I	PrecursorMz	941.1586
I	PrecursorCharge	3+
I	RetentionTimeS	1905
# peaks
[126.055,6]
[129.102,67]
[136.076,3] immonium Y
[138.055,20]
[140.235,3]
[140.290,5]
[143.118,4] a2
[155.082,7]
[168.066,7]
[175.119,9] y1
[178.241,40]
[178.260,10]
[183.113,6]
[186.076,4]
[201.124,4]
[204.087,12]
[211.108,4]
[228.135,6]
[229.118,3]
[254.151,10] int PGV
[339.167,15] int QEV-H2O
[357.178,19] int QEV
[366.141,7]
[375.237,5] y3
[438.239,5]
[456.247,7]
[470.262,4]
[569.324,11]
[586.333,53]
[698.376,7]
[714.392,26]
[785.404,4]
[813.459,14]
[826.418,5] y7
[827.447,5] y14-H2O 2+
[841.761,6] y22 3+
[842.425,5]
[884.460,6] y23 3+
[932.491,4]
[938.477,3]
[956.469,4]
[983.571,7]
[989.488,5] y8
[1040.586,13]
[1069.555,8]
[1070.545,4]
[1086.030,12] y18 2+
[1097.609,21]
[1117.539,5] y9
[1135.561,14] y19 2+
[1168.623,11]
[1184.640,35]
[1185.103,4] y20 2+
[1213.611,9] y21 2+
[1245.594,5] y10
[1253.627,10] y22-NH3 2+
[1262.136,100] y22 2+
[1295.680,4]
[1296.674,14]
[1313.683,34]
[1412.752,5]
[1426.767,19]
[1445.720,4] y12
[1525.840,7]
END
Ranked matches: {"GLKPGVVYEGQLISIQQYGHQEVTR + a sodium ion in place of a proton (+21.982 Da) (site open)": "highly likely"}
Protein: Fibronectin (FN1, P02751)
Position in protein: 670-694
Measured neutral mass: 2820.454 Da

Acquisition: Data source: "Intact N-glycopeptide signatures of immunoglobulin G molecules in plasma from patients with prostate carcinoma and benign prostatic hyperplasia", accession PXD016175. The biological source of the sample is Homo sapiens. Recorded for this sample: material: blood plasma, purified IgG; clinical group: prostate carcinoma; extract: HILIC N-glycopeptide enrichment. The digesting enzyme was trypsin. MS instrument: Orbitrap Fusion Lumos | fragmentation: HCD.